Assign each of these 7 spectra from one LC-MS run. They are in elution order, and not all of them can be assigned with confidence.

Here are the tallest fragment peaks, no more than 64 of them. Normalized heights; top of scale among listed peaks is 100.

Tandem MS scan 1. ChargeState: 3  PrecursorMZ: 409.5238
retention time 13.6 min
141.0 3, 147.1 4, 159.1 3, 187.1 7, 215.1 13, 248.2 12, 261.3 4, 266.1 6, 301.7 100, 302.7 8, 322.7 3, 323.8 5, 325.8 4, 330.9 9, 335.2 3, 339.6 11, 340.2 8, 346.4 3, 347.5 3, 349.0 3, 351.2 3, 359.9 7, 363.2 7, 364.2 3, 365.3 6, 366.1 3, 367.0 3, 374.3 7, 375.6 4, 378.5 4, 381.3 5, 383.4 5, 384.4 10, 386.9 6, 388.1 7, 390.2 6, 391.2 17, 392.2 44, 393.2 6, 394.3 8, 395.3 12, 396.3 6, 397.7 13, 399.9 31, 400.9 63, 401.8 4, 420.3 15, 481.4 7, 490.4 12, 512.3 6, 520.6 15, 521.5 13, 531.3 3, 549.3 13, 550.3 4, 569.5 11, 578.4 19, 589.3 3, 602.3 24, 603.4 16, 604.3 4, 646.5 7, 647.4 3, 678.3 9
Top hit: ADKYAEEGN[Deamidated]TK
How sure: 99%
Intensity explained: 21%
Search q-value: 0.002
Residues whose order the peaks leave open: K3-E7
Explained peaks:
147.1  y1
248.2  y2
363.2  y3
420.3  y4
578.4  y10++
187.1  b2
490.4  b9++
569.5  y10-H2O++
395.3  b7-H2O++
159.1  a2
330.9  b6-H2O++ or y6-H2O++
339.6  y6++ or b6++
549.3  y5 or b5
678.3  y6 or b6

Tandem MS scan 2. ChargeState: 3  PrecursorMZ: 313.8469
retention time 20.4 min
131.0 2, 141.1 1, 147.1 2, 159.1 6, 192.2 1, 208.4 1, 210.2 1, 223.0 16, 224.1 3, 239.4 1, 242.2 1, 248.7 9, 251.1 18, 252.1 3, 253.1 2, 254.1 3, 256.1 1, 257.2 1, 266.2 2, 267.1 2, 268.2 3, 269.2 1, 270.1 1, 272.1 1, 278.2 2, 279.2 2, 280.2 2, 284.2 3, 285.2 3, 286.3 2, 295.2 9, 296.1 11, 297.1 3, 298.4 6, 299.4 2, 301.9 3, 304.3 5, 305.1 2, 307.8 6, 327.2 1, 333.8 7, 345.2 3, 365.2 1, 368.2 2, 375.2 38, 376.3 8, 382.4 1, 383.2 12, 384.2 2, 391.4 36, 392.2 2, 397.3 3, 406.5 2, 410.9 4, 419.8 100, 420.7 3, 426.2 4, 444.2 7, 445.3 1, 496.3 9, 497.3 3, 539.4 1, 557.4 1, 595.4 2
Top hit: TGN[Deamidated]AVLVHK
How sure: 99%
Intensity explained: 58%
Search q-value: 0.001
Residues whose order the peaks leave open: none
Explained peaks:
284.2  y2
383.2  y3
496.3  y4
248.7  y4++
298.4  y5++
333.8  y6++
391.4  y7++
419.8  y8++
159.1  b2
345.2  b4
444.2  b5
397.3  b8++
267.1  y2-NH3
426.2  b5-H2O
223.0  y6+++ or b5++
384.2  y3 iso1
445.3  b5 iso1
497.3  y4 iso1

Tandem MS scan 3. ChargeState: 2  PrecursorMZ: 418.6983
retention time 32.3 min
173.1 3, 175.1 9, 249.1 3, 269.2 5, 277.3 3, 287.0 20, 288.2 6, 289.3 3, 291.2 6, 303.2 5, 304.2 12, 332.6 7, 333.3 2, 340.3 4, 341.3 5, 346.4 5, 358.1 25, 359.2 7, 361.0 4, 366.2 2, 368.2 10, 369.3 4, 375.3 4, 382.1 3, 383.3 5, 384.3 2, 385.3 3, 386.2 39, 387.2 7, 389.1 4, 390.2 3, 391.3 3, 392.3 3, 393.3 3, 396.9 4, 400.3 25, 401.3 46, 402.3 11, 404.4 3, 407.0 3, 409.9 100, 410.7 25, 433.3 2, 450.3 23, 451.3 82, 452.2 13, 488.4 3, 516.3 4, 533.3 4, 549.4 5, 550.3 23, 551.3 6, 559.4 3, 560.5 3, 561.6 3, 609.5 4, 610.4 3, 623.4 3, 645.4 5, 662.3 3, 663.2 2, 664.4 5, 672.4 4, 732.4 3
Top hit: DGNVFQ[Deamidated]R
How sure: 98%
Intensity explained: 54%
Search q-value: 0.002
Residues whose order the peaks leave open: D1-G2
Explained peaks:
175.1  y1
304.2  y2
451.3  y3
550.3  y4
664.4  y5
173.1  b2
287.0  b3
386.2  b4
533.3  b5
662.3  b6
433.3  y3-H2O
269.2  b3-H2O
368.2  b4-H2O
516.3  b5-NH3
645.4  b6-NH3
409.9  precursor-H2O++
387.2  b4 iso1
452.2  y3 iso1
551.3  y4 iso1

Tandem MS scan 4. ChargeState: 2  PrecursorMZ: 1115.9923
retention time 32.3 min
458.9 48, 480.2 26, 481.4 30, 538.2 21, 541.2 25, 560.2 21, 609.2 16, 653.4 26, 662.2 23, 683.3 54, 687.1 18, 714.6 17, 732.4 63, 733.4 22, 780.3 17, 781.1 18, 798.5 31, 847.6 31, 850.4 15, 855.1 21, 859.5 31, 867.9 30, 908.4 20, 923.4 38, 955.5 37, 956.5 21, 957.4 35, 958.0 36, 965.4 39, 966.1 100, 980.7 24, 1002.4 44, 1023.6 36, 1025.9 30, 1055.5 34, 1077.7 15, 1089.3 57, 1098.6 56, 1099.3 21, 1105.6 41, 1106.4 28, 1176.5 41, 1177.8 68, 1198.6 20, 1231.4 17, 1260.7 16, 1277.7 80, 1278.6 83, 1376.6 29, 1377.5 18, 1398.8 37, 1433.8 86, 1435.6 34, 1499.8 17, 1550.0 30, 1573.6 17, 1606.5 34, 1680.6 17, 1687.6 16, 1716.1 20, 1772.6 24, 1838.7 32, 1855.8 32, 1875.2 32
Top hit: EGDPVQGDGVTAGSNN[Deamidated]GDTTPNK
How sure: 95%
Intensity explained: 36%
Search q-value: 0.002
Residues whose order the peaks leave open: E1-D3, P4-V5, Q6-G7, G13-N15, G17-D18, T20-K23
Explained peaks:
560.2  y5
732.4  y7
847.6  y8
1105.6  y11
1176.5  y12
1277.7  y13
1376.6  y14
1433.8  y15
867.9  y18++
965.4  y20++
683.3  b7
798.5  b8
855.1  b9
1055.5  b11
1499.8  b16
1772.6  b19
480.2  b5-H2O
609.2  b6-NH3
780.3  b8-H2O
1855.8  b20-H2O
733.4  y7 iso1
1377.5  y14 iso1

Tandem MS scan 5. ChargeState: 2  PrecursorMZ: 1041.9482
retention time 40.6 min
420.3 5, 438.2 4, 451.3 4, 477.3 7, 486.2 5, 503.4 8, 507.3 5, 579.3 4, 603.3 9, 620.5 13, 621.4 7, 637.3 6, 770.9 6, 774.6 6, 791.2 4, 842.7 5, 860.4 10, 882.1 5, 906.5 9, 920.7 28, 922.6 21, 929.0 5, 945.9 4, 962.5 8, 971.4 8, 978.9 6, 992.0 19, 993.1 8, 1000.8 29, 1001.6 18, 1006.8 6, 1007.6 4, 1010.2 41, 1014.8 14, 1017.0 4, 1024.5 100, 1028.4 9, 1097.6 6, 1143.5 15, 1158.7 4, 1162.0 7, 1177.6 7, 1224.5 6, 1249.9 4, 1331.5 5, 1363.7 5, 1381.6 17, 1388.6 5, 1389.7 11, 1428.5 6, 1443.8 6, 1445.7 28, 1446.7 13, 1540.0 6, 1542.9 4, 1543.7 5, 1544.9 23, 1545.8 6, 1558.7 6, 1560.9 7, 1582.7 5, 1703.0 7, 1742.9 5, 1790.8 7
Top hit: ENGHTVGFM[Dioxidation]GDGINDAAAM[Oxidation]K
How sure: 40%
Explained peaks:
507.3  y5
906.5  y9
1388.6  y13
1445.7  y14
1544.9  y15
920.7  y18++
438.2  b4
1177.6  b11
1224.5  y12-NH3
1428.5  y14-NH3
420.3  b4-H2O
620.5  b6-H2O
1443.8  b14-H2O
1558.7  b15-H2O
1446.7  y14 iso1
1545.8  y15 iso1

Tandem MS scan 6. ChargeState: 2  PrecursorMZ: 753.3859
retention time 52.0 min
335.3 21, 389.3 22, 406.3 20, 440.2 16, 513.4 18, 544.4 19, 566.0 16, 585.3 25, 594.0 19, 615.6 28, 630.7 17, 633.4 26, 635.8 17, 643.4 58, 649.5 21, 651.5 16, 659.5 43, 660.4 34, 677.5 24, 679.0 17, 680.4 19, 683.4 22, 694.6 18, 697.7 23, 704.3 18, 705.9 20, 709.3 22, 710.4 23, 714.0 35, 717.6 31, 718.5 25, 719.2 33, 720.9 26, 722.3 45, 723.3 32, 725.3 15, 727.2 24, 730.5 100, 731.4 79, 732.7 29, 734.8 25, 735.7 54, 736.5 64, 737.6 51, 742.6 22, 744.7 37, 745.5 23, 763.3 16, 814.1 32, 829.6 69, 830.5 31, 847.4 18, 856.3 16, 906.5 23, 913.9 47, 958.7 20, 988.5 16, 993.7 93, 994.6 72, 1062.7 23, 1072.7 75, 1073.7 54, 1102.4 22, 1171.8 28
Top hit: GYNVNEVAN[Deamidated]NVIAK
How sure: 80%
Next best: GYNVNEVANN[Deamidated]VIAK - 15%
The doubt is over which residue is modified.
Source protein: ABC transporter, permease protein (BN1095_340293, A0A069AVP4)
Explained peaks, assuming the first:
544.4  y5
659.5  y6
730.5  y7
829.6  y8
958.7  y9
1072.7  y10
1171.8  y11
643.4  y12++
335.3  b3
677.5  b6
847.4  b8
406.3  a4
649.5  a6
744.7  precursor-H2O++
830.5  y8 iso1
1073.7  y10 iso1

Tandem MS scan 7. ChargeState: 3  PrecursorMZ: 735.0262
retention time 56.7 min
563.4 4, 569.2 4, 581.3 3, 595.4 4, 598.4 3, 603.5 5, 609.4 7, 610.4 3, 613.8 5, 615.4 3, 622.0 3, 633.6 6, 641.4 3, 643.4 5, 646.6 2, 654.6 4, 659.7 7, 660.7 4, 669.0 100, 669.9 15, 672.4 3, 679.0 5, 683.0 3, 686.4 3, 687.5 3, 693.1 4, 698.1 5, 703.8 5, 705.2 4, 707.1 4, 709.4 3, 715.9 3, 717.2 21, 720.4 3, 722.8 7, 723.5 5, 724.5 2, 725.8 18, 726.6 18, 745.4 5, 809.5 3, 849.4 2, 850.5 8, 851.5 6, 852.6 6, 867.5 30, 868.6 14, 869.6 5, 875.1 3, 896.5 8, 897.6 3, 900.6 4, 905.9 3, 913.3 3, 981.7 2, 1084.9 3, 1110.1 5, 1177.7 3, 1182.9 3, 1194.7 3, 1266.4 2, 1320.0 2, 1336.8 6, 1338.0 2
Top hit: VPNTNNVQPGGN[Deamidated]NSSLSFLDK
How sure: 40%
Next best: VPNTNNVQPGGNN[Deamidated]SSLSFLDK - 40%
The doubt is over which residue is modified.
Source protein: Permease (CD630_27040, Q183D7)
Explained peaks, assuming the first:
609.4  y5
809.5  y7
563.4  y10++
669.0  y13++
867.5  b8
850.5  b8-NH3
610.4  y5 iso1
868.6  b8 iso1

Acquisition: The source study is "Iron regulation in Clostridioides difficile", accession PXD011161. The specimen is from Clostridioides difficile 050-P50-2011. The sample: material: cells (cytoplasmic proteome); genotype: wild type; treatment: high iron; dose: 15 µM iron; time: exponential growth phase; medium: Clostridium difficile minimal medium (CDMM). The digest was prepared with trypsin. Setup: LTQ Orbitrap Elite, CID. The fragment scans are low resolution (about ±0.5 m/z).